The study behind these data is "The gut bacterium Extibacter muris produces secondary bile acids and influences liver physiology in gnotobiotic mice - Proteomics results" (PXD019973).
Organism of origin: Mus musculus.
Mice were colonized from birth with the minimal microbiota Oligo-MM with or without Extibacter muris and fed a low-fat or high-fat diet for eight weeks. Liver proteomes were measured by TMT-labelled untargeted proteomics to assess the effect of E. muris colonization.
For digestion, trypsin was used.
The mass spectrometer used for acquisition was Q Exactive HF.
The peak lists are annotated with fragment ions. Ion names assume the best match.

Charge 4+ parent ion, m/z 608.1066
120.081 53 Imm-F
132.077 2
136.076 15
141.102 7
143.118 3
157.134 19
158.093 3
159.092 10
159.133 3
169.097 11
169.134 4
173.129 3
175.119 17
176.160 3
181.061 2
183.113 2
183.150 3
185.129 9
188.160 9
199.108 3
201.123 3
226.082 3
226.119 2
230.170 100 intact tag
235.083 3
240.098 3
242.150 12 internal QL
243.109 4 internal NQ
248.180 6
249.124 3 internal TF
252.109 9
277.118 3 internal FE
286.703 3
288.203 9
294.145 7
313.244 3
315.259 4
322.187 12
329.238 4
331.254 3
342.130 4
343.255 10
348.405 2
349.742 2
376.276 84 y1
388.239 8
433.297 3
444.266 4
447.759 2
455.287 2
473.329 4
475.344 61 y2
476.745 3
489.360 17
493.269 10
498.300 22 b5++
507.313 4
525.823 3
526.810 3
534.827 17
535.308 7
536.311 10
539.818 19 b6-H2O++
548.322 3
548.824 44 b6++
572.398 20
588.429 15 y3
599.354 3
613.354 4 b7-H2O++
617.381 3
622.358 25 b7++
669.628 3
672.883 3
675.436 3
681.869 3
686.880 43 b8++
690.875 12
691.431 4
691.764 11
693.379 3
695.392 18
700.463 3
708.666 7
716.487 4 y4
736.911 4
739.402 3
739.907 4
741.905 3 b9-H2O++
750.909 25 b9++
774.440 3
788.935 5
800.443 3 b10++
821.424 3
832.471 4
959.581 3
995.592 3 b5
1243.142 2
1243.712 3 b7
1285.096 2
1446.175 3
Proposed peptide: (tmt)-K(tmt)FSSSTFEQVNQLVK(tmt), secure
PTMs: a TMT 6/10/11-plex tag on the N-terminus, a TMT 6/10/11-plex tag on K1 and a TMT 6/10/11-plex tag on K15 | Molecular formula: C102[13C]12H184N23[15N]3O31 | Monoisotopic mass: 2428.3934 Da | Mass error: +1.6 ppm | Intensity explained: 54% | Bonds covered: 10 of 14 | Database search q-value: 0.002 | Source protein: Vitamin D-binding protein (Gc, P21614) | Location: 51-65 | Organism: Mus musculus